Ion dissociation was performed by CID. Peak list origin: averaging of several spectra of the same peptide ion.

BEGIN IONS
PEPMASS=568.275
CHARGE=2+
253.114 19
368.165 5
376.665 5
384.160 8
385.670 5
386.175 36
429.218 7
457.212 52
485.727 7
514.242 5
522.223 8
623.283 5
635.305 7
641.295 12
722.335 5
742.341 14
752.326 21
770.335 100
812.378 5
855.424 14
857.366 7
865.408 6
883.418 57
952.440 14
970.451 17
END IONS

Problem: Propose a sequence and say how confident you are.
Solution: TFHAPSEISF - 0.99

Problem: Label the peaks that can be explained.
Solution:
253.11 y2 +SF
386.18 b3 +TFH
457.21 b4 +A
641.30 b6 +PS
770.34 b7 +E
385.67 b7++
883.42 b8 +I
970.45 b9 +S
485.73 b9++
368.17 b3-H2O
623.28 b6-H2O
752.33 b7-H2O
376.67 b7-H2O++
865.41 b8-H2O
952.44 b9-H2O
429.22 a4
742.34 a7
855.42 a8
514.24 internal PSEIS